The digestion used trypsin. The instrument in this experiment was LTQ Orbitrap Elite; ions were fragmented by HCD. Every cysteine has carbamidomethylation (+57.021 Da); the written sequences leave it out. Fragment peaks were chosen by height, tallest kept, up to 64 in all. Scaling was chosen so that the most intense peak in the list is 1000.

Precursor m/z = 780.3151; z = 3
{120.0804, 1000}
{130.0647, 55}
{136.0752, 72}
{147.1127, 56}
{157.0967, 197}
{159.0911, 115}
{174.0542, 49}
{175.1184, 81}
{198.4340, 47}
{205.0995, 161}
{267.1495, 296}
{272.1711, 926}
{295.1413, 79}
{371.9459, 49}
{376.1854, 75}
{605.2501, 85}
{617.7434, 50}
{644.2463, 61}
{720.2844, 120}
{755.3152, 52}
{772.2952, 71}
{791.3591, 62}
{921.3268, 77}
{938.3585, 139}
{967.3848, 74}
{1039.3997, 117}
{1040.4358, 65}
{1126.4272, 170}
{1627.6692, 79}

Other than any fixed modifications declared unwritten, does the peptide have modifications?
Yes, record oxidation on M8 and dioxidation on W13.

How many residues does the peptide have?
19 residues in total.

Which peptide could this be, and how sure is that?
FFTSHNGM[Oxidation]QFSTW[Dioxidation]DNDNDK - good, 85%

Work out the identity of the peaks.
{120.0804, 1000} immonium F
{130.0647, 55} unknown
{136.0752, 72} unknown
{147.1127, 56} y1
{157.0967, 197} unknown
{159.0911, 115} immonium W
{174.0542, 49} unknown
{175.1184, 81} unknown
{198.4340, 47} unknown
{205.0995, 161} unknown
{267.1495, 296} a2
{272.1711, 926} unknown
{295.1413, 79} b2
{371.9459, 49} unknown
{376.1854, 75} y3
{605.2501, 85} y5
{617.7434, 50} unknown
{644.2463, 61} unknown
{720.2844, 120} y6
{755.3152, 52} unknown
{772.2952, 71} unknown
{791.3591, 62} b7
{921.3268, 77} y7-NH3
{938.3585, 139} y7
{967.3848, 74} unknown
{1039.3997, 117} y8
{1040.4358, 65} unknown
{1126.4272, 170} y9
{1627.6692, 79} unknown